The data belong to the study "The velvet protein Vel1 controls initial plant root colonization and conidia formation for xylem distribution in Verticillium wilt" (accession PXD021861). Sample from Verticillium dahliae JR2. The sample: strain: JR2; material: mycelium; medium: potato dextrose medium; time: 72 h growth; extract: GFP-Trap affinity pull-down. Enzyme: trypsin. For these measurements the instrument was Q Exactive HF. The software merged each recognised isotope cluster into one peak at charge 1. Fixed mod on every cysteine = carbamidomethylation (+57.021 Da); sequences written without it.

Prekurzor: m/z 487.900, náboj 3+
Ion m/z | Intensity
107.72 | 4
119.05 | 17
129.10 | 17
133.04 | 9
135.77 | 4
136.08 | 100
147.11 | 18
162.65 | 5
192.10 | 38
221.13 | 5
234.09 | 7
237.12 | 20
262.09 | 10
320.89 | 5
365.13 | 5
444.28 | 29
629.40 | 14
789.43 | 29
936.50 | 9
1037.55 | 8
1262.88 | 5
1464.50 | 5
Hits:
- YTCTFCGKPTVK - almost certain
Theoretical neutral mass: 1460.6792 Da | Intensity explained: 76% | Bond coverage: 6 of 11 | Neutral mass: 1460.678 Da | Residues the ladder does not order: Y1-C3, G7-K8, P9-V11
Peak identities: 147.11: y1; 444.28: y4; 629.40: y6; 789.43: y7; 936.50: y8; 1037.55: y9; 129.10: y1-H2O; 237.12: a2; 234.09: int(TC-CO); 262.09: int(TC); 365.13: int(FCG); 133.04: Imm-C(cam); 136.08: Imm-Y